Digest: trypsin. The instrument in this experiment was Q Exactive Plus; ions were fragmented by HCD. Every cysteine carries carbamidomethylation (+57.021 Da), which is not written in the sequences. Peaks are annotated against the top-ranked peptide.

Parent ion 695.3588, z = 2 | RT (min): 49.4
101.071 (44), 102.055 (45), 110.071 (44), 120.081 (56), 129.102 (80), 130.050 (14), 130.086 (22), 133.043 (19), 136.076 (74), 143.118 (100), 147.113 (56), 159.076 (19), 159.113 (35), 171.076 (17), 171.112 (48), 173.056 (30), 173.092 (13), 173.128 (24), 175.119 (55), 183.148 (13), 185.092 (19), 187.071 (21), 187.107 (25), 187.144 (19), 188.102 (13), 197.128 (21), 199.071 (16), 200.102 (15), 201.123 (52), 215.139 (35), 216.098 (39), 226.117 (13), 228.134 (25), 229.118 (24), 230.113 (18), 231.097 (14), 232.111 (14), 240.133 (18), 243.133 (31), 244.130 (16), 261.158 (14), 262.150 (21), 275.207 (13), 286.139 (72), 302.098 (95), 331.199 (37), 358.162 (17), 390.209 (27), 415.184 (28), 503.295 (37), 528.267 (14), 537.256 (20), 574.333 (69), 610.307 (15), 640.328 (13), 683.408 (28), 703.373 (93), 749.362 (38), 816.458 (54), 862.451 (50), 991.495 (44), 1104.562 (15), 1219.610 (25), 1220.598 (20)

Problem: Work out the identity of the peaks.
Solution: 147.113 y1, 275.207 y2, 749.362 y6, 862.451 y7, 991.495 y8, 1104.562 y9, 1219.610 y10, 610.307 y10++, 171.112 b2, 286.139 b3, 528.267 b5, 129.102 y1-H2O, 130.086 y1-NH3, 143.118 a2, 358.162 internal DLE, 102.055 imm E

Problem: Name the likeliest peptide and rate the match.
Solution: GIDLELTEDEKK
Probability: 99%
Competing matches: nothing close

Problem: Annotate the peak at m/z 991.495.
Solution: The signal at m/z 991.495 is annotated y8: the last 8 residues (ELTEDEKK), charge 1+.

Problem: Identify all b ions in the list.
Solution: b2, b3 and b5.

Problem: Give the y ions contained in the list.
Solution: y1, y2, y6, y7, y8, y9 and y10.

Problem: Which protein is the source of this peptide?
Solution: Heat shock protein 90 (GL50803_0098054, A0A644F9H9, Giardia intestinalis), residues 527 to 538.